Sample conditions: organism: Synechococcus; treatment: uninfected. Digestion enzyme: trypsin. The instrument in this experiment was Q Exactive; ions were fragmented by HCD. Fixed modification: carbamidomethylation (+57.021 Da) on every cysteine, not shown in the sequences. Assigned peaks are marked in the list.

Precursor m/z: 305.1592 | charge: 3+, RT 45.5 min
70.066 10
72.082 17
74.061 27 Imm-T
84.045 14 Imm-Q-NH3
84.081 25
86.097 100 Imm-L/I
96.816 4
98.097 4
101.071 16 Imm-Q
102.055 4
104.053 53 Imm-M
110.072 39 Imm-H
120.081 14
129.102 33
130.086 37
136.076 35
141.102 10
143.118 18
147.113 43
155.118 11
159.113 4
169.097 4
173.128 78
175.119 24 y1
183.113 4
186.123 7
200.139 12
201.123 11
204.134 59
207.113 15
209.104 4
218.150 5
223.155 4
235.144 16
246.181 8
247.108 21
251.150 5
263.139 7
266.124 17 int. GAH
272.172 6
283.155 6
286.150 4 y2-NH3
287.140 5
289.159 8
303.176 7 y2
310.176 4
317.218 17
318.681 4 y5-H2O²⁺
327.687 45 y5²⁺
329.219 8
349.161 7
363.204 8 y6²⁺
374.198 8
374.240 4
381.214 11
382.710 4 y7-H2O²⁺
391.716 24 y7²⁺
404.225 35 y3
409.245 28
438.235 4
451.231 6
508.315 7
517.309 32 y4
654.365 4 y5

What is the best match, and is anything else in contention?
MGAHLTQR (prob. 99%)